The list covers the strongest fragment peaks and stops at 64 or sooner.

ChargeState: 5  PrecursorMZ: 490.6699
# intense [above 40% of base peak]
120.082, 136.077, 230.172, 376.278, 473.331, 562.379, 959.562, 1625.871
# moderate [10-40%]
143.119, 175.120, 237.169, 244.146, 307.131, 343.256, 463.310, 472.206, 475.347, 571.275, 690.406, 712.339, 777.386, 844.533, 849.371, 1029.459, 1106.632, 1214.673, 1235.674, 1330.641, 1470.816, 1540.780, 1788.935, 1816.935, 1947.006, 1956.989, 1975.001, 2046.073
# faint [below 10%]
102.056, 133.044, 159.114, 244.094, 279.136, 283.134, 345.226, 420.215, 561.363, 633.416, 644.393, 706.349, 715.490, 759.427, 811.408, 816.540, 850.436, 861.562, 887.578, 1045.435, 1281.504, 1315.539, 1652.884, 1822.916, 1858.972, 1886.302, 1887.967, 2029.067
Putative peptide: none found
Measured neutral mass: 2448.313 Da

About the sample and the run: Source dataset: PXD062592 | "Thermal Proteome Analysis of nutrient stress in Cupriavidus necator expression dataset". Organism of origin: Cupriavidus necator H16. Conditions of this sample: strain: H16; material: cells. Protease for the digest: trypsin. The instrument in this experiment was Q Exactive. Fragments with a clear isotope pattern were recalculated as singly charged ions.